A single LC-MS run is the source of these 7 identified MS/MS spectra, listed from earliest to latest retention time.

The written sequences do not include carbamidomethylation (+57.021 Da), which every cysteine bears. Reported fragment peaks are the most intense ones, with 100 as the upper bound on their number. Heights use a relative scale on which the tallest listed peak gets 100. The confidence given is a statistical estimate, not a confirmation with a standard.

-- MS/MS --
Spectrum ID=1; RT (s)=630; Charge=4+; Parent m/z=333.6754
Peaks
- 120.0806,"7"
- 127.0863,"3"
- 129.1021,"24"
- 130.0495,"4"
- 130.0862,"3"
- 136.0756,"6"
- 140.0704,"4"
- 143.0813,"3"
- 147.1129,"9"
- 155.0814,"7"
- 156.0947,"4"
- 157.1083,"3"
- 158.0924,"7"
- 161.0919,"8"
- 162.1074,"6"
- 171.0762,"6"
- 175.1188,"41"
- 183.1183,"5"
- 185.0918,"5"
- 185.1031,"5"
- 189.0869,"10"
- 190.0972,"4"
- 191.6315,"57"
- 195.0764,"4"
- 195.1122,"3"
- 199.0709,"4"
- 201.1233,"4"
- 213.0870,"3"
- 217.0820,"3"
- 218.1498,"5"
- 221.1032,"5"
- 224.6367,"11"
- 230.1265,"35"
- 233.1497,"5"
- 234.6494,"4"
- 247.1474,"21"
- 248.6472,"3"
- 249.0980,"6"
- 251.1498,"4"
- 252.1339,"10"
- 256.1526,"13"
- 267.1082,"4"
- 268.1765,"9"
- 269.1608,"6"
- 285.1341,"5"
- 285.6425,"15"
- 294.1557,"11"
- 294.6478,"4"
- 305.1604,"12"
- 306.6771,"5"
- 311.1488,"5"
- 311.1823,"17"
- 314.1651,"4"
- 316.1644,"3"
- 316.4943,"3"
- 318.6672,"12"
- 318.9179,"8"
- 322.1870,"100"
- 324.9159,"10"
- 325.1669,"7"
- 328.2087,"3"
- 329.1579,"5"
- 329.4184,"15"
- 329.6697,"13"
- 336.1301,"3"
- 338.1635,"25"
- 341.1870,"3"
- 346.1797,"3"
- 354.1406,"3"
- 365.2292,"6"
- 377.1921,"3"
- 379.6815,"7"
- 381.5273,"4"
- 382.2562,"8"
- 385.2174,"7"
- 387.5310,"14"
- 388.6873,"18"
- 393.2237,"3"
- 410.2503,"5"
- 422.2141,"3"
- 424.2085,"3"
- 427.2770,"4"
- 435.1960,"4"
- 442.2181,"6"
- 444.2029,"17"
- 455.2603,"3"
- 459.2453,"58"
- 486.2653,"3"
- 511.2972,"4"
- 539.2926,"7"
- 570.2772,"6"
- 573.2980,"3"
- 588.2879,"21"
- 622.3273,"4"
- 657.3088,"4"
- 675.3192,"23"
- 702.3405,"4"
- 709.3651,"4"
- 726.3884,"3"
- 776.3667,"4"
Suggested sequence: [+43.0058]-KRVETSEHFR
Est. probability: 0.99
Modified residues: carbamylation on the N-terminus | Elemental formula: C56H90N20O18 | Intensity explained: 60%
Interpreted peaks: [(175.12, "y1"), (322.19, "y2"), (459.25, "y3"), (230.13, "y3(2+)"), (588.29, "y4"), (294.65, "y4(2+)"), (675.32, "y5"), (338.16, "y5(2+)"), (776.37, "y6"), (388.69, "y6(2+)"), (387.53, "y9(3+)"), (328.21, "b2"), (427.28, "b3"), (157.11, "y1-H2O"), (158.09, "y1-NH3"), (305.16, "y2-NH3"), (442.22, "y3-NH3"), (570.28, "y4-H2O"), (285.64, "y4-H2O(2+)"), (657.31, "y5-H2O"), (329.16, "y5-H2O(2+)"), (379.68, "y6-H2O(2+)"), (444.20, "y7-H2O(2+)"), (311.18, "b2-NH3"), (156.09, "b2-NH3(2+)"), (410.25, "b3-NH3"), (539.29, "b4-NH3"), (726.39, "b6-H2O"), (329.42, "prec-NH3(4+)"), (161.09, "internal-TS-CO"), (171.08, "internal-TS-H2O"), (189.09, "internal-TS"), (199.07, "internal-SE-H2O"), (217.08, "internal-SE"), (249.10, "internal-EH-H2O"), (267.11, "internal-EH"), (285.13, "internal-HF"), (336.13, "internal-SEH-H2O"), (354.14, "internal-SEH"), (385.22, "internal-RVE"), (486.27, "internal-RVET"), (120.08, "imm F"), (329.67, "prec-NH3(4+) iso1")]

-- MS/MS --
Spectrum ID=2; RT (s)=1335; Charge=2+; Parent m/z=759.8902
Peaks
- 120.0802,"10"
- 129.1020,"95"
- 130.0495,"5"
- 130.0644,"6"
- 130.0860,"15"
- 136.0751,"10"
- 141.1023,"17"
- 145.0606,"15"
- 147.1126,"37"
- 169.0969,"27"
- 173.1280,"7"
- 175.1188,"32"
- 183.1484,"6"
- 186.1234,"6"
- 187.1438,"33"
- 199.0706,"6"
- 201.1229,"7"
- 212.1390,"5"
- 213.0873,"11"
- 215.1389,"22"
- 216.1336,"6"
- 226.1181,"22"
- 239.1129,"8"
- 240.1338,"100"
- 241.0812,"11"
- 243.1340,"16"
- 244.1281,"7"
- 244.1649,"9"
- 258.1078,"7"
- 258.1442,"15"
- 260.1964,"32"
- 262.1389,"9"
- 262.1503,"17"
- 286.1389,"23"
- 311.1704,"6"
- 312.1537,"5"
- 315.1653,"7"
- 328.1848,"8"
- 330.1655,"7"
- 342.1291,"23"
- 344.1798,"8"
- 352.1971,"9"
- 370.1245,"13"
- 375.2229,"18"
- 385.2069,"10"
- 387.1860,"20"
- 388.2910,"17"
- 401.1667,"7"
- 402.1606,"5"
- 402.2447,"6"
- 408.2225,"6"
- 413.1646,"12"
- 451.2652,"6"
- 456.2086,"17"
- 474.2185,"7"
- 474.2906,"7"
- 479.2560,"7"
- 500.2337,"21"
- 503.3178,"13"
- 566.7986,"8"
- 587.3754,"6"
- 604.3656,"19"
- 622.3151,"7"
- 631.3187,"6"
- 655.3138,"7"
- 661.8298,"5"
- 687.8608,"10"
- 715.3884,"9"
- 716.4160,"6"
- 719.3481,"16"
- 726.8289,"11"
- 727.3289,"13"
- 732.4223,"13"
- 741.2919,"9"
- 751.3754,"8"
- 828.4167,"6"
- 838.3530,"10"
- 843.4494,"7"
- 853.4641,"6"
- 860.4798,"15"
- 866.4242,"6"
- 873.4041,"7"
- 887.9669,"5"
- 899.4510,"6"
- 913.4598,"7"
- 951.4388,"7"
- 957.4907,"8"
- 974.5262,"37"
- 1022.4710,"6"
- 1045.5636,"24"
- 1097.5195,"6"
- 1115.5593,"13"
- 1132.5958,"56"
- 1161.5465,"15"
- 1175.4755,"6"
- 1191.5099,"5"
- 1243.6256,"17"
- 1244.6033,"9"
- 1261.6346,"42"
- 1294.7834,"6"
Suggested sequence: [+43.0058]-TIESANQQTDKLK
Est. probability: 0.99
Modified residues: carbamylation on the N-terminus | Elemental formula: C62H107N19O25 | Intensity explained: 54%
Interpreted peaks: [(147.11, "y1"), (260.20, "y2"), (388.29, "y3"), (503.32, "y4"), (604.37, "y5"), (732.42, "y6"), (860.48, "y7"), (974.53, "y8"), (1045.56, "y9"), (1132.60, "y10"), (566.80, "y10(2+)"), (1261.63, "y11"), (631.32, "y11(2+)"), (687.86, "y12(2+)"), (145.06, "b1"), (258.14, "b2"), (387.19, "b3"), (474.22, "b4"), (129.10, "y1-H2O"), (130.09, "y1-NH3"), (843.45, "y7-NH3"), (957.49, "y8-NH3"), (479.26, "y8-NH3(2+)"), (1115.56, "y10-NH3"), (1243.63, "y11-H2O"), (1244.60, "y11-NH3"), (622.32, "y11-H2O(2+)"), (240.13, "b2-H2O"), (456.21, "b4-H2O"), (751.38, "prec-NH3(2+)"), (215.14, "internal-IE-CO"), (216.13, "internal-DK-CO"), (243.13, "internal-IE"), (244.13, "internal-DK"), (312.15, "internal-IES-H2O"), (330.17, "internal-IES"), (402.16, "internal-ESAN")]

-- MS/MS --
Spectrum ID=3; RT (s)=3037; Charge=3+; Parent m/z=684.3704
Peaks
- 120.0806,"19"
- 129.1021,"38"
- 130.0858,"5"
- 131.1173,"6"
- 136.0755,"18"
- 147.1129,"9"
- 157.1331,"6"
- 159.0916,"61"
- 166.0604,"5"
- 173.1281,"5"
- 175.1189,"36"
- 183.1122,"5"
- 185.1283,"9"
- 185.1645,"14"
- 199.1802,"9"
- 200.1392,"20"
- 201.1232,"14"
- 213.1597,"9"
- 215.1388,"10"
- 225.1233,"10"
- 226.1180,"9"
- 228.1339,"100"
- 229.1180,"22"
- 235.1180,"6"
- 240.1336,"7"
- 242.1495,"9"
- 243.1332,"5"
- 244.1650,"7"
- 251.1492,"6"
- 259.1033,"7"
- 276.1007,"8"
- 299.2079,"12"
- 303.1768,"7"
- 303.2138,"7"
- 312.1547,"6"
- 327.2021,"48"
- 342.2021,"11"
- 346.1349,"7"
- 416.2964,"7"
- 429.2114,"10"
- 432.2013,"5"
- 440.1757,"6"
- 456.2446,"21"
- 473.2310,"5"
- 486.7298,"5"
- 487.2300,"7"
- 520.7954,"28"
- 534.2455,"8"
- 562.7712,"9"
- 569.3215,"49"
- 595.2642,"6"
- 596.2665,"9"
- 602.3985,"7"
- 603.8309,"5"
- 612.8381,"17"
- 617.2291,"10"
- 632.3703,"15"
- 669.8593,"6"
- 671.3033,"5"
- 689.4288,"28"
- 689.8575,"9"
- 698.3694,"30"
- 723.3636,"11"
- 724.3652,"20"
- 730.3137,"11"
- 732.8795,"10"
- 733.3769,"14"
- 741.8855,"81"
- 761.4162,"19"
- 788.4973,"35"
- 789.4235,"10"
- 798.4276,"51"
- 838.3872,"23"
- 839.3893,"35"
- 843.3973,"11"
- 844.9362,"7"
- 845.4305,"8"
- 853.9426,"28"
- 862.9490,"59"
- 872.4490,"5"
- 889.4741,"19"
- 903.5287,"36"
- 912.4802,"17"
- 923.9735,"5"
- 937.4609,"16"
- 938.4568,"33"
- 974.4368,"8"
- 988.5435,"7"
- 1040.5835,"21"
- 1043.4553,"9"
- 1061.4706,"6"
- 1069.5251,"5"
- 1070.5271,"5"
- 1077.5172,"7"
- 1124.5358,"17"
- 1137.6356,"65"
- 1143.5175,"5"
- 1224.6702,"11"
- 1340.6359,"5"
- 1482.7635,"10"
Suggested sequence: [+43.0058]-ALVELSGNSPHDVSSVLKR
Est. probability: 0.99
Modified residues: carbamylation on the N-terminus | Elemental formula: C87H147N27O30 | Intensity explained: 58%
Interpreted peaks: [(175.12, "y1"), (303.21, "y2"), (416.30, "y3"), (602.40, "y5"), (689.43, "y6"), (788.50, "y7"), (903.53, "y8"), (1040.58, "y9"), (520.80, "y9(2+)"), (1137.64, "y10"), (1224.67, "y11"), (612.84, "y11(2+)"), (669.86, "y12(2+)"), (698.37, "y13(2+)"), (1482.76, "y14"), (741.89, "y14(2+)"), (798.43, "y15(2+)"), (862.95, "y16(2+)"), (912.48, "y17(2+)"), (228.13, "b2"), (327.20, "b3"), (456.24, "b4"), (603.83, "y11-H2O(2+)"), (689.86, "y13-NH3(2+)"), (732.88, "y14-H2O(2+)"), (733.38, "y14-NH3(2+)"), (789.42, "y15-H2O(2+)"), (853.94, "y16-H2O(2+)"), (200.14, "a2"), (299.21, "a3"), (173.13, "internal-LS-CO"), (183.11, "internal-LS-H2O"), (185.16, "internal-LV-CO"), (201.12, "internal-LS"), (213.16, "internal-LV"), (215.14, "internal-EL-CO"), (225.12, "internal-EL-H2O"), (229.12, "internal-VE"), (235.12, "internal-PH"), (243.13, "internal-EL"), (259.10, "internal-SGN"), (342.20, "internal-LVE"), (346.13, "internal-SGNS")]

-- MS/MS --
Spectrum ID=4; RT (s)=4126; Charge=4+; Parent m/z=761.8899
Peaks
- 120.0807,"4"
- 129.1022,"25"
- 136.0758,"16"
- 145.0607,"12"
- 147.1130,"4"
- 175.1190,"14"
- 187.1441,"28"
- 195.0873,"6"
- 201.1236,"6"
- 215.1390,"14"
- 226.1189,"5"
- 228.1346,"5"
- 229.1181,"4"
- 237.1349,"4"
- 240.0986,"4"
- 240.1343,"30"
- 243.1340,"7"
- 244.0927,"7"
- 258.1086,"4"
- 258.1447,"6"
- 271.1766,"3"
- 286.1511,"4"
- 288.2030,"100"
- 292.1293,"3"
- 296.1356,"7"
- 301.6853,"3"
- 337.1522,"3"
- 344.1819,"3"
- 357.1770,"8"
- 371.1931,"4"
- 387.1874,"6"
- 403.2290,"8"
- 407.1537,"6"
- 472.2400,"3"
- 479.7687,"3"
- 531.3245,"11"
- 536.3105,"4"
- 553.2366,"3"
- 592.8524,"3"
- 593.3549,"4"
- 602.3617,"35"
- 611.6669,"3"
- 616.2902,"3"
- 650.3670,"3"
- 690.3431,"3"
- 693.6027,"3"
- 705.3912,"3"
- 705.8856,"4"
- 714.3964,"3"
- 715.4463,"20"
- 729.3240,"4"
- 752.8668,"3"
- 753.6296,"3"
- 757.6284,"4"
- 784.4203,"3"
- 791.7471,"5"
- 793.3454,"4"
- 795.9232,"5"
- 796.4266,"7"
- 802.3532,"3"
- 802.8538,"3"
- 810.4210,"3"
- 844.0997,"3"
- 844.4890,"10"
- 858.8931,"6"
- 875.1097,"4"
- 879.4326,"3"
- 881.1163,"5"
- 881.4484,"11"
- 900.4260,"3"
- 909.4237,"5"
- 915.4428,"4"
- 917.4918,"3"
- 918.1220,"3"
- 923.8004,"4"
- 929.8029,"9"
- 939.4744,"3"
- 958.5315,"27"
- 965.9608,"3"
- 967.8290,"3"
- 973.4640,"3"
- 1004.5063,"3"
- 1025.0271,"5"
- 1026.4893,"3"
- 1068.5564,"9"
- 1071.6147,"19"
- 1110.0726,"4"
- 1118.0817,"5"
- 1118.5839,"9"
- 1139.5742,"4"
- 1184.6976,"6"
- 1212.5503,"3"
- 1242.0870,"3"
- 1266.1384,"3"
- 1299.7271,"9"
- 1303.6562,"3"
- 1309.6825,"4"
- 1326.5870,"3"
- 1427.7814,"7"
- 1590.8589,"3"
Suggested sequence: [+43.0058]-TLEQTGHVSSENKYQDILNEIAKDIR
Est. probability: 0.99
Modified residues: carbamylation on the N-terminus | Elemental formula: C129H210N38O47 | Intensity explained: 75%
Interpreted peaks: [(175.12, "y1"), (288.20, "y2"), (403.23, "y3"), (531.32, "y4"), (602.36, "y5"), (301.69, "y5(2+)"), (715.45, "y6"), (844.49, "y7"), (958.53, "y8"), (479.77, "y8(2+)"), (1071.61, "y9"), (536.31, "y9(2+)"), (1184.70, "y10"), (592.85, "y10(2+)"), (1299.73, "y11"), (650.37, "y11(2+)"), (1427.78, "y12"), (714.40, "y12(2+)"), (1590.86, "y13"), (795.92, "y13(2+)"), (611.67, "y15(3+)"), (1025.03, "y17(2+)"), (1068.56, "y18(2+)"), (1118.08, "y19(2+)"), (810.42, "y21(3+)"), (844.10, "y22(3+)"), (929.80, "y24(3+)"), (145.06, "b1"), (258.14, "b2"), (387.19, "b3"), (616.29, "b5"), (1212.55, "b11"), (1326.59, "b12"), (881.45, "b23(3+)"), (271.18, "y2-NH3"), (705.39, "y12-H2O(2+)"), (705.89, "y12-NH3(2+)"), (240.13, "b2-H2O"), (793.35, "b7-NH3"), (757.63, "prec-NH3(4+)"), (195.09, "internal-GH"), (201.12, "internal-DI-CO"), (215.14, "internal-LE-CO"), (228.13, "internal-LN"), (229.12, "internal-DI"), (237.13, "internal-HV"), (240.10, "internal-EQ-H2O"), (243.13, "internal-LE"), (244.09, "internal-EN"), (258.11, "internal-EQ"), (292.13, "internal-YQ"), (296.14, "internal-TGH"), (357.18, "internal-QDI"), (371.19, "internal-LEQ"), (407.15, "internal-YQD"), (472.24, "internal-LEQT"), (136.08, "imm Y"), (593.35, "y10(2+) iso1"), (796.43, "y13(2+) iso1"), (1118.58, "y19(2+) iso1")]

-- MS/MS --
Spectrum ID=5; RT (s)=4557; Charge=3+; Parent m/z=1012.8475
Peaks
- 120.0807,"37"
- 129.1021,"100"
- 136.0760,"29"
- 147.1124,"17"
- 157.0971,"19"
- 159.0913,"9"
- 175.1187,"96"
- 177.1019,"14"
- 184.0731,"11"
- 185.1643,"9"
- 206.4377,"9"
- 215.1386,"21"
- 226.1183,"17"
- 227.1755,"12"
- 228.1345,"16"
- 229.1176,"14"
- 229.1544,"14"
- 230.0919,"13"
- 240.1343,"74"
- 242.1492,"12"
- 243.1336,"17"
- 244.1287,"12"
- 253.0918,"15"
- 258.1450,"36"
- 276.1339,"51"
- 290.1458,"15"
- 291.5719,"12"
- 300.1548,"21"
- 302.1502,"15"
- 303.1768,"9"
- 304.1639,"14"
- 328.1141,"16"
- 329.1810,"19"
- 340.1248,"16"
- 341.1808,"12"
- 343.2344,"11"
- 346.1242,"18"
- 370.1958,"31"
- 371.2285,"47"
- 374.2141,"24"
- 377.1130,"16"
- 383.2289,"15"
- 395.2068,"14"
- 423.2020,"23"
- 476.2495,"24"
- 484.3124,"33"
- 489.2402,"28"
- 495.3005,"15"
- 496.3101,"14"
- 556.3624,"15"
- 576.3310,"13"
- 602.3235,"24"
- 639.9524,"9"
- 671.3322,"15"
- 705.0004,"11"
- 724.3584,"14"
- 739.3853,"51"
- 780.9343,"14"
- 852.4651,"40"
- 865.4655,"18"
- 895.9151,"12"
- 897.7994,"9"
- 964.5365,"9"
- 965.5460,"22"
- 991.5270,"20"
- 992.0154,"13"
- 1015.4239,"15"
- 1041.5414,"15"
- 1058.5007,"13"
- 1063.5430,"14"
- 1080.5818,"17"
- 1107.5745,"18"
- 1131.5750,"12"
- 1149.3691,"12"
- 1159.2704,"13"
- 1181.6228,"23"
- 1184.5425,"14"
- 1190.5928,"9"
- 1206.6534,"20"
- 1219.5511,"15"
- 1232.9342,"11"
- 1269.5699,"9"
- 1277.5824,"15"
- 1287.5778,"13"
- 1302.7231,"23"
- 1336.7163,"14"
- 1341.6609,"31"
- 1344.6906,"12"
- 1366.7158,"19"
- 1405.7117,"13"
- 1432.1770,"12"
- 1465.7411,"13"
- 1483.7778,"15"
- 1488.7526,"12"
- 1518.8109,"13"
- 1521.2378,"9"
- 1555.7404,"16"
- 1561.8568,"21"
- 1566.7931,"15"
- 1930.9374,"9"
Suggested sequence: [+42.0106]-TLLIVSHDQGFLDDVCTDIIHLDAQR
Est. probability: 0.99
Modified residues: acetylation on the N-terminus | Elemental formula: C132H210N36O44S | Intensity explained: 32%
Interpreted peaks: [(175.12, "y1"), (303.18, "y2"), (374.21, "y3"), (489.24, "y4"), (602.32, "y5"), (739.39, "y6"), (370.20, "y6(2+)"), (852.47, "y7"), (965.55, "y8"), (1080.58, "y9"), (1181.62, "y10"), (1341.66, "y11"), (671.33, "y11(2+)"), (1555.74, "y13"), (1930.94, "y16"), (1058.50, "y18(2+)"), (1184.54, "y20(2+)"), (1277.58, "y22(2+)"), (1366.72, "b12"), (1063.54, "y9-NH3"), (1219.55, "y21-NH3(2+)"), (229.15, "a2"), (300.15, "internal-LDA"), (340.12, "internal-SHD"), (377.11, "internal-CTD"), (120.08, "imm F")]

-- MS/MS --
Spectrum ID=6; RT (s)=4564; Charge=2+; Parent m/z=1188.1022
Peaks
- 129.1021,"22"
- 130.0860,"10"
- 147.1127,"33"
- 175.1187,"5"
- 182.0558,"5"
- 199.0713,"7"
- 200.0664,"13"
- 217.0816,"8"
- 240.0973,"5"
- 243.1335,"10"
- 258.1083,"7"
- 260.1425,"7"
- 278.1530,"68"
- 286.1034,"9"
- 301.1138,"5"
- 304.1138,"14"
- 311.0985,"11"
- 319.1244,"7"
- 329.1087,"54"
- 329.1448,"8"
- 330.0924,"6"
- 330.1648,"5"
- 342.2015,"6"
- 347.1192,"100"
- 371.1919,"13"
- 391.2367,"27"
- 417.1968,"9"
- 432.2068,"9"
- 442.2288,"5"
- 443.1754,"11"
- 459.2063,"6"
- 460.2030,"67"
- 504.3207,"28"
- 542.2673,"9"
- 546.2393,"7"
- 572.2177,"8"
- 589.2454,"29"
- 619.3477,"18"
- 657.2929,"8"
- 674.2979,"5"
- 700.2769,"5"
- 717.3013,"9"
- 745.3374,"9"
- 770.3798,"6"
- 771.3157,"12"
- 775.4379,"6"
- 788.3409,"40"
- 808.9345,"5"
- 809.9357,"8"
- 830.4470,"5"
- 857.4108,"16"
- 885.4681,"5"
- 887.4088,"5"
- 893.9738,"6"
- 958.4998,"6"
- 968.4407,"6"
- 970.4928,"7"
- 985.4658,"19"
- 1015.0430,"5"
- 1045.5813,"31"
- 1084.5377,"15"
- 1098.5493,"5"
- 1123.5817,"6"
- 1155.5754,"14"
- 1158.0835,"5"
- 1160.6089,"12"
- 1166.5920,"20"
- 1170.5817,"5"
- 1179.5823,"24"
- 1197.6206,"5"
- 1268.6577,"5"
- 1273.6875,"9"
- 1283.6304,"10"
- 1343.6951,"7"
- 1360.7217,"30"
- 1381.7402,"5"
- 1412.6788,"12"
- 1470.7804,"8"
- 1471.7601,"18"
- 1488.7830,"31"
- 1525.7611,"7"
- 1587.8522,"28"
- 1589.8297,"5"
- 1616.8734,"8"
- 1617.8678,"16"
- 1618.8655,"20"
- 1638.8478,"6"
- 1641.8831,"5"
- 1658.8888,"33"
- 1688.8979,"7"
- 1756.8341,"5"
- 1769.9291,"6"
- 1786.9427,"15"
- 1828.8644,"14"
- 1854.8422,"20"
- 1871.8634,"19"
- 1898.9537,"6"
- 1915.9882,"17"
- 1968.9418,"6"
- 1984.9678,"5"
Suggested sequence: [+43.0058]-SSEIEQAVQSLDRNGVDLLMK
Est. probability: 0.99
Modified residues: carbamylation on the N-terminus | Elemental formula: C98H167N29O37S | Intensity explained: 72%
Interpreted peaks: [(147.11, "y1"), (278.15, "y2"), (391.24, "y3"), (504.32, "y4"), (619.35, "y5"), (775.44, "y7"), (1045.58, "y9"), (1160.61, "y10"), (1273.69, "y11"), (1360.72, "y12"), (1488.78, "y13"), (1587.85, "y14"), (1658.89, "y15"), (1786.94, "y16"), (893.97, "y16(2+)"), (1915.99, "y17"), (958.50, "y17(2+)"), (1015.04, "y18(2+)"), (347.12, "b3"), (460.20, "b4"), (589.25, "b5"), (717.30, "b6"), (788.34, "b7"), (887.41, "b8"), (1756.83, "b16"), (1871.86, "b17"), (1984.97, "b18"), (129.10, "y1-H2O"), (130.09, "y1-NH3"), (260.14, "y2-H2O"), (1343.70, "y12-NH3"), (1470.78, "y13-H2O"), (1471.76, "y13-NH3"), (1769.93, "y16-NH3"), (885.47, "y16-NH3(2+)"), (1898.95, "y17-NH3"), (200.07, "b2-H2O"), (329.11, "b3-H2O"), (700.28, "b6-NH3"), (771.32, "b7-NH3"), (1854.84, "b17-NH3"), (319.12, "a3"), (432.21, "a4"), (1179.58, "prec-NH3(2+)"), (199.07, "internal-SE-H2O"), (217.08, "internal-SE"), (240.10, "internal-EQ-H2O"), (243.13, "internal-EI"), (258.11, "internal-EQ"), (329.14, "internal-EQA"), (330.16, "internal-SEI"), (342.20, "internal-DLL"), (371.19, "internal-IEQ"), (442.23, "internal-IEQA"), (459.21, "internal-SEIE")]

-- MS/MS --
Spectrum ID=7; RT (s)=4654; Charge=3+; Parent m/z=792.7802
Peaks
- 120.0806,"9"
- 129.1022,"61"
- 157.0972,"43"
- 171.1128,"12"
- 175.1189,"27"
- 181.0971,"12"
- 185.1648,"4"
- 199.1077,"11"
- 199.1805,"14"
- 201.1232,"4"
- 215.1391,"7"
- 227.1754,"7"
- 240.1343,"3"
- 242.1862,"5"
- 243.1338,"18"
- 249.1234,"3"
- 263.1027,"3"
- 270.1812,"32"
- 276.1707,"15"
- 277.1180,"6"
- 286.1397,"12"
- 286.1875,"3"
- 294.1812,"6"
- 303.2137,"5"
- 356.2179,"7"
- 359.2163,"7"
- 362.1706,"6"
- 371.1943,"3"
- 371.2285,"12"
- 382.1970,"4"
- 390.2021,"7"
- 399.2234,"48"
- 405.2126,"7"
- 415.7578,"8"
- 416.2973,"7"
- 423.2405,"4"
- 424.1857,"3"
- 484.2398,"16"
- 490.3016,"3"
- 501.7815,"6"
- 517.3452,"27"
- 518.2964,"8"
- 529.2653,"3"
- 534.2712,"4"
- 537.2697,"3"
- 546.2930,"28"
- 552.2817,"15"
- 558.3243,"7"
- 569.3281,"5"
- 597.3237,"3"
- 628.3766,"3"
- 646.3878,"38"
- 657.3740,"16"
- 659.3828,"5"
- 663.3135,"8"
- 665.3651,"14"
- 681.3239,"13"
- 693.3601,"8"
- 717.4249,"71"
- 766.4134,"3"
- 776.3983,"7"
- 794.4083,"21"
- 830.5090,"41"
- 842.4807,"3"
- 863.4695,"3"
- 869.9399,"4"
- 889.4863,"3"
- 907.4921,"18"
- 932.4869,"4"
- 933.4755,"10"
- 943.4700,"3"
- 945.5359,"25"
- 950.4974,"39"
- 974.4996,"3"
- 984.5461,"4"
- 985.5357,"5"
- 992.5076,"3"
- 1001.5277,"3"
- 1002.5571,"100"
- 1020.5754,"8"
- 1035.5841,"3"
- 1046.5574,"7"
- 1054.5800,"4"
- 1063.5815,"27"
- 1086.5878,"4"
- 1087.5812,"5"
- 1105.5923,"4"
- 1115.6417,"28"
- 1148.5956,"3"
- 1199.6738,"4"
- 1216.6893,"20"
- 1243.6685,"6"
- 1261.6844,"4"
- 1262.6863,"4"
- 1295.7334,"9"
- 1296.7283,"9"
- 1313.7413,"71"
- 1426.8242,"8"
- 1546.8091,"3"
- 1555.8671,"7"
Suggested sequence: [+43.0058]-LIEFFKEIPTLGDLAETLKR
Est. probability: 0.99
Modified residues: carbamylation on the N-terminus | Elemental formula: C110H178N26O32 | Intensity explained: 84%
Interpreted peaks: [(175.12, "y1"), (303.21, "y2"), (416.30, "y3"), (517.35, "y4"), (646.39, "y5"), (717.42, "y6"), (359.22, "y6(2+)"), (830.51, "y7"), (415.76, "y7(2+)"), (945.54, "y8"), (1002.56, "y9"), (501.78, "y9(2+)"), (1115.64, "y10"), (558.32, "y10(2+)"), (1216.69, "y11"), (1313.74, "y12"), (657.37, "y12(2+)"), (1426.82, "y13"), (1555.87, "y14"), (842.48, "y15(2+)"), (157.10, "b1"), (270.18, "b2"), (399.22, "b3"), (546.29, "b4"), (693.36, "b5"), (950.50, "b7"), (1063.58, "b8"), (1261.68, "b10"), (1546.81, "b13"), (286.19, "y2-NH3"), (628.38, "y5-H2O"), (984.55, "y9-H2O"), (985.54, "y9-NH3"), (1295.73, "y12-H2O"), (932.49, "b7-H2O"), (933.48, "b7-NH3"), (1046.56, "b8-NH3"), (1243.67, "b10-H2O"), (129.10, "a1"), (242.19, "a2"), (371.23, "a3"), (518.30, "a4"), (665.37, "a5"), (1035.58, "a8"), (171.11, "internal-LG"), (181.10, "internal-PT-H2O"), (199.11, "internal-PT"), (215.14, "internal-TL"), (243.13, "internal-IE"), (249.12, "internal-EF-CO"), (276.17, "internal-FK"), (277.12, "internal-EF"), (286.14, "internal-LGD"), (390.20, "internal-IEF"), (405.21, "internal-FKE"), (423.24, "internal-FFK"), (424.19, "internal-EFF"), (484.24, "internal-PTLGD"), (537.27, "internal-IEFF"), (552.28, "internal-EFFK"), (597.32, "internal-PTLGDL"), (120.08, "imm F"), (1262.69, "b10 iso1"), (1296.73, "y12-H2O iso1")]

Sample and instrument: organism=Homo sapiens. Peptides were produced with trypsin as the protease. The peptide ions were fragmented by HCD.